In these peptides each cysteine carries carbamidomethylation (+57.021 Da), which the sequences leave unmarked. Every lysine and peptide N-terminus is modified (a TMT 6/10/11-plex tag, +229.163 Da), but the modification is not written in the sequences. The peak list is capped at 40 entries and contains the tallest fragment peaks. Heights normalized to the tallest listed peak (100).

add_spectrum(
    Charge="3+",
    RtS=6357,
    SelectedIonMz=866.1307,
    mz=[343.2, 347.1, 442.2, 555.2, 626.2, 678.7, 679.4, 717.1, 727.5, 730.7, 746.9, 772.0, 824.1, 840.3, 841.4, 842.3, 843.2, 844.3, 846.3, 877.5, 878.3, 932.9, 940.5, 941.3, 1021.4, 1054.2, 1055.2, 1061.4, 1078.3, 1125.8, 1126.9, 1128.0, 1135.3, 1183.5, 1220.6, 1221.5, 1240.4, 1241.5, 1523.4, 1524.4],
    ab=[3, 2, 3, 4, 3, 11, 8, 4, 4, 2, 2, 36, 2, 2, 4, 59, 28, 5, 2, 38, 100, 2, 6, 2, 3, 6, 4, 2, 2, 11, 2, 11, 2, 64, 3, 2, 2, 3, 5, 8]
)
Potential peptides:
#1 IVLATDPDADRLAVAELQEN(deam)GR (almost certain)
Chemical formula: C108[13C]4H187N30[15N]O39 | Calculated mass: 2595.3707 Da | Error: -0.2 ppm | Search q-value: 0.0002 | Protein match: Glucose 1,6-bisphosphate synthase (Pgm2l1, Q8CAA7) | Protein positions: 327-348
Fragment annotation: 717.1 -> y6, 678.7 -> y12++, 772.0 -> y14++, 878.3 -> y16++, 1021.4 -> y19++, 1128.0 -> y21++, 343.2 -> b1, 442.2 -> b2, 555.2 -> b3, 626.2 -> b4, 842.3 -> b6, 1054.2 -> b8, 1240.4 -> b10, 840.3 -> b14++, 940.5 -> b16++, 1125.8 -> b19++, 1183.5 -> b20++, 843.2 -> b6 M+1, 1055.2 -> b8 M+1

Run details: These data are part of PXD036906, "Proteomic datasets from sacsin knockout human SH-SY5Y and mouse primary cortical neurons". Sample species: Mus musculus. Peptides were generated by digestion with trypsin. The spectra were recorded with CID fragmentation. Expect fragment mass errors of up to 0.5 m/z.